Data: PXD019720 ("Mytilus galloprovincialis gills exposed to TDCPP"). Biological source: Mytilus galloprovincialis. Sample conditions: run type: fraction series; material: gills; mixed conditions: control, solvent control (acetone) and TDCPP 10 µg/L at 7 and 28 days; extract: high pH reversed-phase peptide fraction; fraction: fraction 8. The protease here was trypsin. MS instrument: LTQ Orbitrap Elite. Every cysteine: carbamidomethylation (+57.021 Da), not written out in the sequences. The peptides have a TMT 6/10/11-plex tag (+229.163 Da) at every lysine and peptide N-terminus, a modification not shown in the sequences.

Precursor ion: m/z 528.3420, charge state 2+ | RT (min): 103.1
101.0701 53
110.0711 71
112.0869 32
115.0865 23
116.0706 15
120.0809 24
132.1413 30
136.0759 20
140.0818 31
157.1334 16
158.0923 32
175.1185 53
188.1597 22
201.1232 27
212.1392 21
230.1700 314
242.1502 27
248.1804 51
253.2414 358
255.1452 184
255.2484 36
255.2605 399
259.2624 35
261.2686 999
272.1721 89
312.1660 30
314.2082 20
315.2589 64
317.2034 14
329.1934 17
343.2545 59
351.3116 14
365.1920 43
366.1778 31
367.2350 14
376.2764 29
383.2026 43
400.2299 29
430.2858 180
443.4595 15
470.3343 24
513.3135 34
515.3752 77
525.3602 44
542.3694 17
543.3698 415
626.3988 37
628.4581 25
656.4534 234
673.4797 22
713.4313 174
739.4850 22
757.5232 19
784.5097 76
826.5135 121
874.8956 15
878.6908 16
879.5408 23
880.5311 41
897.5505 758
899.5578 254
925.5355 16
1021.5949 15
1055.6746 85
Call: ISIIQPR
Est. probability: 0.80
Alternatives: SILLAGPR (0.10)
Measured neutral mass: 1054.669 Da
Explained peaks (best match):
101.0701 53 imm(Q)
110.0711 71 none
112.0869 32 imm(R-NH3)
115.0865 23 none
116.0706 15 none
120.0809 24 none
132.1413 30 none
136.0759 20 none
140.0818 31 none
157.1334 16 none
158.0923 32 y1-NH3
175.1185 53 y1
188.1597 22 none
201.1232 27 none
212.1392 21 none
230.1700 314 intact tag
242.1502 27 none
248.1804 51 none
253.2414 358 none
255.1452 184 y2-NH3
255.2484 36 none
255.2605 399 none
259.2624 35 none
261.2686 999 none
272.1721 89 y2
312.1660 30 none
314.2082 20 internal SII
315.2589 64 a1
317.2034 14 none
329.1934 17 none
343.2545 59 b1
351.3116 14 none
365.1920 43 none
366.1778 31 none
367.2350 14 none
376.2764 29 none
383.2026 43 y3-NH3
400.2299 29 y3
430.2858 180 b2
443.4595 15 none
470.3343 24 none
513.3135 34 y4
515.3752 77 a3
525.3602 44 b3-H2O
542.3694 17 none
543.3698 415 b3
626.3988 37 y5
628.4581 25 a4
656.4534 234 b4
673.4797 22 none
713.4313 174 y6
739.4850 22 none
757.5232 19 none
784.5097 76 b5
826.5135 121 none
874.8956 15 none
878.6908 16 none
879.5408 23 none
880.5311 41 none
897.5505 758 none
899.5578 254 none
925.5355 16 none
1021.5949 15 none
1055.6746 85 precursor